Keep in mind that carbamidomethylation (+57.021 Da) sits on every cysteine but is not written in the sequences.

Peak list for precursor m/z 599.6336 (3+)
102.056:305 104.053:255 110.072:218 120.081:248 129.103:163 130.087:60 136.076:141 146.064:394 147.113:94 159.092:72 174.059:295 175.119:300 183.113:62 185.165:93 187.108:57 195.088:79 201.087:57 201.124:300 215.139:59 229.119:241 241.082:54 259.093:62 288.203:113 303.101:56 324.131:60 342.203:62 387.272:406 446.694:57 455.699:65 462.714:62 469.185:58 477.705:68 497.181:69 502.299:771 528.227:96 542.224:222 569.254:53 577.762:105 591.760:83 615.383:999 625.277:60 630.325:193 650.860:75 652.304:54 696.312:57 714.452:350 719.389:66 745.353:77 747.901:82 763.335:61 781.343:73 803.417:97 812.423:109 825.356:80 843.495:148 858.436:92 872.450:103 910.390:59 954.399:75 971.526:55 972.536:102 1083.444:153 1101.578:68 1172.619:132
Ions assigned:
m/z 175.119: y1
m/z 288.203: y2
m/z 387.272: y3
m/z 502.299: y4
m/z 615.383: y5
m/z 714.452: y6
m/z 843.495: y7
m/z 972.536: y8
m/z 1101.578: y9
m/z 1172.619: y10
m/z 650.860: y11(2+)
m/z 719.389: y12(2+)
m/z 747.901: y13(2+)
m/z 812.423: y14(2+)
m/z 174.059: b1
m/z 303.101: b2
m/z 497.181: b4
m/z 625.277: b5
m/z 696.312: b6
m/z 825.356: b7
m/z 954.399: b8
m/z 477.705: b8(2+)
m/z 1083.444: b9
m/z 542.224: b9(2+)
m/z 591.760: b10(2+)
m/z 803.417: y14-18(2+)
m/z 469.185: b8-17(2+)
m/z 146.064: a1
m/z 195.088: internal-GH
m/z 201.087: internal-AE
m/z 201.124: internal-EV-28
m/z 229.119: internal-EV
m/z 241.082: internal-EE-18
m/z 259.093: internal-EE
m/z 324.131: internal-EGH
m/z 342.203: internal-EVL
m/z 102.056: Imm-E
m/z 104.053: Imm-M
m/z 110.072: Imm-H
Candidates, best first:
* [+42.0106]-MEGHKAEEEVLDVLR, very strong
Modified residues: acetylation on the N-terminus
Monoisotopic mass: 1795.8774 Da
Mass error: +0.8 ppm
Intensity explained: 76%
Bonds covered: 14 of 14
Observed mass: 1795.879 Da
Stretches of unproven order: none

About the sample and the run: Sample origin: Homo sapiens. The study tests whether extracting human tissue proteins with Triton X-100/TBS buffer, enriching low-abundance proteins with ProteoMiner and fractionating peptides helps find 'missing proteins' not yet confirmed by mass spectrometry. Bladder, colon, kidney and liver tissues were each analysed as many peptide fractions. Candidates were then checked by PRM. Protein cleavage by trypsin. Fragmentation method: HCD.